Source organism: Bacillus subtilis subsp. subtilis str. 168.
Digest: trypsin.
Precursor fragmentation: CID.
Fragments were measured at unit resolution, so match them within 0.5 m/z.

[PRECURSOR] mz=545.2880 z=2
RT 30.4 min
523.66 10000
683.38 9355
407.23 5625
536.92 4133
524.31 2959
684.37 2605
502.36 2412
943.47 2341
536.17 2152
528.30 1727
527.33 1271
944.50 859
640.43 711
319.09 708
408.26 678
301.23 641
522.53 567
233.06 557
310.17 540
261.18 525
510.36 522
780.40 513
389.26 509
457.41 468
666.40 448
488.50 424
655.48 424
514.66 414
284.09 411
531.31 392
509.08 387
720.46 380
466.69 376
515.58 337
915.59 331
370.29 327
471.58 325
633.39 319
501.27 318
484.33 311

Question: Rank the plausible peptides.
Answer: {"(carb)-AVRSPEPYK": "85%"}

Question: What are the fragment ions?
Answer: y2 310.17 | b3 370.29 | y3-H2O 389.26 | y3 407.23 | y3 isotope 408.26 | y5 633.39 | b6-NH3 666.40 | b6 683.38 | b6 isotope 684.37 | y6 720.46 | b7 780.40 | b8 943.47 | b8 isotope 944.50

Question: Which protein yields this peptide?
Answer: Large ribosomal subunit protein uL6 (rplF, P46898), residues 151 to 159.

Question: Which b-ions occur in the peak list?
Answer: b3, b6, b7 and b8.

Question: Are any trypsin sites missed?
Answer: 1 skipped, after R3.